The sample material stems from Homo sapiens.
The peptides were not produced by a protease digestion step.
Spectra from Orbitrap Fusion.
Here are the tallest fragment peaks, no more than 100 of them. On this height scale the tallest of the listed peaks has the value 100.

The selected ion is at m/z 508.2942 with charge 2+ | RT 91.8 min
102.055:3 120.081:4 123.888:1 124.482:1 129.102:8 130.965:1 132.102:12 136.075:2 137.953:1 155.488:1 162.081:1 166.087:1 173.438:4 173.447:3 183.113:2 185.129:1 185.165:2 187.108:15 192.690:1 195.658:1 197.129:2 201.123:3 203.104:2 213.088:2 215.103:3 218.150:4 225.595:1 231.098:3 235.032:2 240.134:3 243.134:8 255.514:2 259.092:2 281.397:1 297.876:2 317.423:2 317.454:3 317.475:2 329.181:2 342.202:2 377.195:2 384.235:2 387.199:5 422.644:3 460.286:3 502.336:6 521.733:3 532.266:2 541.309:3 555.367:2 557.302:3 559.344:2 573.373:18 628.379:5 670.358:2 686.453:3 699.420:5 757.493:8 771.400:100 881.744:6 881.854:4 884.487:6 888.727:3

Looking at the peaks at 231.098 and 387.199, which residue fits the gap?
Gap 156.101: arginine (R), residue mass 156.101.

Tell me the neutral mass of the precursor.
Subtract 1.00728 from the m/z and multiply the result by 2: 1014.574 Da.

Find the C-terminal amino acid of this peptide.
The residue is leucine or isoleucine (L/I).

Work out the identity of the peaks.
132.102 = y1 +I | 231.098 = b2 +TE | 387.199 = b3 +R | 557.302 = b5 +IG | 771.400 = b7 +VD | 884.487 = b8 +L | 342.202 = y3-H2O | 213.088 = b2-H2O | 377.195 = b7-H2O++ | 203.104 = a2 | 187.108 = internal VD-CO | 215.103 = internal VD | 102.055 = imm. E

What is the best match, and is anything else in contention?
TERIGVDLI
Estimated confidence: almost certain
Could also be: n/a

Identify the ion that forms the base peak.
m/z 771.400 represents b7, namely the first 7 residues (TERIGVD), charge 1+.